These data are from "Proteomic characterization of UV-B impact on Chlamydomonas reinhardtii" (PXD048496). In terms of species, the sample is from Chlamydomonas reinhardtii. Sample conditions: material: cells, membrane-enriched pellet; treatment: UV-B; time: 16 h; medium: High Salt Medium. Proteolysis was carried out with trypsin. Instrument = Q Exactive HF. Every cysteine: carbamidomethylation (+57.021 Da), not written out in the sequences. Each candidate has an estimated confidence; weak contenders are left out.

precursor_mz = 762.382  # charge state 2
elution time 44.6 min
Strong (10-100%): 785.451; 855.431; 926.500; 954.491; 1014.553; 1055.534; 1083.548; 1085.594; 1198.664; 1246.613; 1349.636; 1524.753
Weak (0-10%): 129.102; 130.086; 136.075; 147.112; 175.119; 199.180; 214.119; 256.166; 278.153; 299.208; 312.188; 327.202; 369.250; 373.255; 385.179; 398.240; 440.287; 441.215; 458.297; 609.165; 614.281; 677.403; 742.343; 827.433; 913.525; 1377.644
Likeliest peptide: (fo)-SINRDQLVEYMK
P(correct): 0.70
Observed mass: 1522.749 Da
Assigned peaks: 147.112 y1; 278.153 y2; 441.215 y3; 614.281 b5; 742.343 b6; 855.431 b7; 954.491 b8; 1083.548 b9; 1246.613 b10; 1377.644 b11; 129.102 y1-H2O; 130.086 y1-NH3; 827.433 a7; 926.500 a8; 136.075 imm(Y)